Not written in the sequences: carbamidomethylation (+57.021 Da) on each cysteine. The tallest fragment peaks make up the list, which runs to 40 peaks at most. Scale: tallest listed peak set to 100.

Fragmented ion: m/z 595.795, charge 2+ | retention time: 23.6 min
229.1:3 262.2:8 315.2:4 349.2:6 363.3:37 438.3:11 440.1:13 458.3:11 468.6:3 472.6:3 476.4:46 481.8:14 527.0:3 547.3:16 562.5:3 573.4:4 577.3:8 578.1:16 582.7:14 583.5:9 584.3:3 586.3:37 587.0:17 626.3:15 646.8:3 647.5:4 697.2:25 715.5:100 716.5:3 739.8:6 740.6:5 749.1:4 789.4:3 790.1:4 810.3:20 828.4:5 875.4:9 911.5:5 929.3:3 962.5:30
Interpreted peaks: 262.2 = y2 | 363.3 = y3 | 476.4 = y4 | 547.3 = y5 | 715.5 = y7 | 875.4 = y8 | 438.3 = y8++ | 962.5 = y9 | 481.8 = y9++ | 229.1 = b2 | 573.4 = b5 | 828.4 = b8 | 626.3 = b6-H2O | 697.2 = b7-H2O | 810.3 = b8-H2O | 911.5 = b9-H2O | 458.3 = b4-H2O or y4-H2O | 587.0 = parent-H2O++ | 716.5 = y7 isotope
Candidate: Q(+0.98)VSCPAALTSR
Posterior probability: 99%
Mods: deamidation on Q1
Calculated mass: 1189.5761 Da
Share of listed intensity explained: 71%
Measured neutral mass: 1189.575 Da
Order not fixed by the main ion series: Q1-V2, S10-R11

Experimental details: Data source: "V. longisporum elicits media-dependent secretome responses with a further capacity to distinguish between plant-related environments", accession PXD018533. The analysed material came from Verticillium longisporum. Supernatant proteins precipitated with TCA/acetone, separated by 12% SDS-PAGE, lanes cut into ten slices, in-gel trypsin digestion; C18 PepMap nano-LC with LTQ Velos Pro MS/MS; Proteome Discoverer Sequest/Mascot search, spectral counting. The sample: strain: Vl43; material: culture supernatant (exoproteome); medium: simulated xylem medium; time: 4 days in test medium after 4 days pre-culture. Proteolysis was carried out with trypsin. Fragmentation: CID; instrument: LTQ Orbitrap Velos. Fragment tolerance: 0.5 m/z.